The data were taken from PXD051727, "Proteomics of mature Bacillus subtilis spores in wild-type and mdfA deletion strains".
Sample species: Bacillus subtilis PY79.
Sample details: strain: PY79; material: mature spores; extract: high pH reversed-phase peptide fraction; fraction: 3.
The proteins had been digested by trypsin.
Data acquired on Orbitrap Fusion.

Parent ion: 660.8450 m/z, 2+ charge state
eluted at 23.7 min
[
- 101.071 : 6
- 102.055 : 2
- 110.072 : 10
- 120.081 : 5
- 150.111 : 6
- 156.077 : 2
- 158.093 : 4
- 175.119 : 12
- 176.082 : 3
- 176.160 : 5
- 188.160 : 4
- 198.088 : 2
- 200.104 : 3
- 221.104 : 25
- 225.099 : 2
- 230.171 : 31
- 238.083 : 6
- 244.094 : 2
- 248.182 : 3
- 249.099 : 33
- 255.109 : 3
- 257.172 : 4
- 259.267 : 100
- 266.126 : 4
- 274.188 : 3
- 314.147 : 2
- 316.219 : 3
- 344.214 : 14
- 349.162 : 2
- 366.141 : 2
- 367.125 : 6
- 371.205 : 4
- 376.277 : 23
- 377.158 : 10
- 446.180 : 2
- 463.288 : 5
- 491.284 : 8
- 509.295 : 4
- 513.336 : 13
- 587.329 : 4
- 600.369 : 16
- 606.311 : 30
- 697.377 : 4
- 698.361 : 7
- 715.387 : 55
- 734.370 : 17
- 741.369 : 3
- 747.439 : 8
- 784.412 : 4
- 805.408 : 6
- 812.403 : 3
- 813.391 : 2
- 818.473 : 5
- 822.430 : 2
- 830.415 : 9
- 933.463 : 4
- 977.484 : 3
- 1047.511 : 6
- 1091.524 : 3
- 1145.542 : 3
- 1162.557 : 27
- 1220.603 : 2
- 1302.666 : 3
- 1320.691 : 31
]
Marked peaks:
y1 +R	175.12
y2 +V	274.19
y5 +AQN	587.33
y6 +Q	715.39
y7 +N[Deamidated]	830.42
y8 +F	977.48
b1 +[TMT6plex]-N	344.21
b2 +F	491.28
b3 +N[Deamidated]	606.31
b4 +Q	734.37
b5 +A	805.41
b6 +Q	933.46
b7 +N	1047.51
y1-NH3	158.09
y3-NH3	371.21
y6-NH3	698.36
y7-NH3	813.39
a1	316.22
a2	463.29
precursor	1320.69
AQN internal	314.15
Q immonium	101.07
F immonium	120.08
tag ion	230.17
Assignment: [TMT6plex]-NFN[Deamidated]QAQNVR (0.99)
Mods: a TMT 6/10/11-plex tag on the N-terminus and deamidation on N3
Molecular formula: C53[13C]4H90N17[15N]O18
Precursor mass error: -2.3 ppm
Matched intensity: 42%
Backbone bonds with an ion: 8 of 8
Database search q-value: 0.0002
Source protein: Transcription termination/antitermination protein NusA (nusA, P32727)
Measured neutral mass: 1319.675 Da